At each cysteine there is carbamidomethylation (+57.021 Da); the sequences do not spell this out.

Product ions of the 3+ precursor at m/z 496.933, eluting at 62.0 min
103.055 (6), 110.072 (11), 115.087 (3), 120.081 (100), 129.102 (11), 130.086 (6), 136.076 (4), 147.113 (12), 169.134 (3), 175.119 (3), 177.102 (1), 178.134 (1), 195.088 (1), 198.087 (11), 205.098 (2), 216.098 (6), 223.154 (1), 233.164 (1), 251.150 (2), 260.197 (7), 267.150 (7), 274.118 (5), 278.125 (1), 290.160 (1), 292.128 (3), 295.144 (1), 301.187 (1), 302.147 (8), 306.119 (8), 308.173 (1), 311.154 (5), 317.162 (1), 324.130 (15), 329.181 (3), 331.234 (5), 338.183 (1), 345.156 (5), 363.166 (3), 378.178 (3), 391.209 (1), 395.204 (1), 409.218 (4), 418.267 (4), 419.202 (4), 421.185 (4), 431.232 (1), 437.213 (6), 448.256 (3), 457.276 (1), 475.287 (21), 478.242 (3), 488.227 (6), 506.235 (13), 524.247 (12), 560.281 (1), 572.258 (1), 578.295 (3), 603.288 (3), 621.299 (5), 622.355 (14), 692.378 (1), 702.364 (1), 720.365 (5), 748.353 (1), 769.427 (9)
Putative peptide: EGHLSPVFFGSALK (99%)
Molecular formula: C70H105N17O19; Explained intensity: 85%; Backbone bonds with an ion: 11 of 13; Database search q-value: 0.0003; Residues the ladder does not order: E1-H3
Fragment matches: {"imm H": 110.072, "imm F": 120.081, "y1-H2O": 129.102, "y1-NH3": 130.086, "y1": 147.113, "int(FG-CO)": 177.102, "int(GH)": 195.088, "int(GSA-H2O)": 198.087, "int(FG)": 205.098, "int(GSA)": 216.098, "int(HL-CO)": 223.154, "int(HL)": 251.150, "y2": 260.197, "int(FF-CO)": 267.150, "int(FGS-H2O)": 274.118, "int(FGS)": 292.128, "int(FF)": 295.144, "b6-H2O 2+": 302.147, "b3-H2O": 306.119, "int(GHL)": 308.173, "b6 2+": 311.154, "b3": 324.130, "int(GSAL)": 329.181, "y3": 331.234, "int(HLS)": 338.183, "int(FGSA)": 363.166, "int(GHLS)": 395.204, "a4": 409.218, "y4": 418.267, "b4-H2O": 419.202, "int(SPVF)": 431.232, "b4": 437.213, "y5-H2O": 457.276, "y5": 475.287, "b5-H2O": 506.235, "b5": 524.247, "b6-H2O": 603.288, "b6": 621.299, "y6": 622.355, "b7": 720.365, "y7": 769.427}

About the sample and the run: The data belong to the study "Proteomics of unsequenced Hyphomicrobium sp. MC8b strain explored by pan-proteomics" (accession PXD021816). Sample origin: Hyphomicrobium sp. MC8b. Conditions of this sample: strain: MC8b; material: cells; medium: mineral minimal medium; time: exponential phase; genome: PRJEB40967. The enzyme used for digestion was trypsin. Instrument used: Q Exactive HF.